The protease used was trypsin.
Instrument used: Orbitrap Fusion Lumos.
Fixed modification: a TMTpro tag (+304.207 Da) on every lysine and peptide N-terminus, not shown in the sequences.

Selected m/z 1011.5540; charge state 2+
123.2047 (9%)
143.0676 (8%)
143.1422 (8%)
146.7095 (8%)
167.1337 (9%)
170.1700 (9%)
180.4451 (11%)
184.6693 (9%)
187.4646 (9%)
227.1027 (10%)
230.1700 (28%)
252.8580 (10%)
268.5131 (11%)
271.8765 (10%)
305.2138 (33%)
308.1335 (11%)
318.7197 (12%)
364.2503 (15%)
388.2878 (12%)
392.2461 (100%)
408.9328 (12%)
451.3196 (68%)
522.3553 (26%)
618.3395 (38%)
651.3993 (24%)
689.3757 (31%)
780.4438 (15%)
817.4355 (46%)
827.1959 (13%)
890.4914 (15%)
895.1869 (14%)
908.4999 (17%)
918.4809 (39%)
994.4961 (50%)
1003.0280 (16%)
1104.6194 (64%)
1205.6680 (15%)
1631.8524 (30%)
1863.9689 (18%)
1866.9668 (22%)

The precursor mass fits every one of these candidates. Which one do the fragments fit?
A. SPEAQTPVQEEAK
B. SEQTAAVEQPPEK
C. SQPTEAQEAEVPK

The peptide is SPEAQTPVQEEAK (A). b and y ions matched: 12 for A, 2 for B and 4 for C.

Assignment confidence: 0.99
Marked peaks: [(451.3196, "y1"), (522.3553, "y2"), (651.3993, "y3"), (780.4438, "y4"), (908.4999, "y5"), (1104.6194, "y7"), (1205.6680, "y8"), (392.2461, "b1"), (618.3395, "b3"), (689.3757, "b4"), (817.4355, "b5"), (918.4809, "b6"), (890.4914, "y5-H2O"), (364.2503, "a1"), (227.1027, "int(PE)"), (305.2138, "intact tag")]